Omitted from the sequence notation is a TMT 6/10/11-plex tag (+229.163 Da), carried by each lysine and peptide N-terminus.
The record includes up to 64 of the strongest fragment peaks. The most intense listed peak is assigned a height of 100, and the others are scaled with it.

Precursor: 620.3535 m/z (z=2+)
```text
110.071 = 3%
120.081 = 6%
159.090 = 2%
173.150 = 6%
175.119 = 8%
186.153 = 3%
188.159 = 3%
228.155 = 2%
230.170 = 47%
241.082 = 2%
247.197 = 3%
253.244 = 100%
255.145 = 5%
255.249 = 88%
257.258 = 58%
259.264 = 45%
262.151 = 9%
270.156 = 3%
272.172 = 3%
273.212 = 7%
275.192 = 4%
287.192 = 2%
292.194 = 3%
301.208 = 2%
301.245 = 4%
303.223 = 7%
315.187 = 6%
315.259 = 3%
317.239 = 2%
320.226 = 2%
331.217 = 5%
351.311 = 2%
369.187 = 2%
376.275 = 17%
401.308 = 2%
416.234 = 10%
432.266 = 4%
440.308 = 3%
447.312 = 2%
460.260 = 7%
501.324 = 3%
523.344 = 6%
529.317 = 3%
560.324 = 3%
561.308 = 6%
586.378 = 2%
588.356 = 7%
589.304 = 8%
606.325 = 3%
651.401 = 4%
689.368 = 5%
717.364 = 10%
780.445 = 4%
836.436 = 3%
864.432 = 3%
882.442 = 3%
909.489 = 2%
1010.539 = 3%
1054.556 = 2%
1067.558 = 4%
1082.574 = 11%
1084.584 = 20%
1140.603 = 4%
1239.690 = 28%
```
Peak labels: -
Peptide call: not identified

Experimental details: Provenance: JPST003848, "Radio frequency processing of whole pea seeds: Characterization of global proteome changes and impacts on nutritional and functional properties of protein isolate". The sample comes from Lathyrus oleraceus subsp. oleraceus. The sample: material: seed protein isolate. Proteins were cut into peptides with trypsin. Spectra from Q Exactive.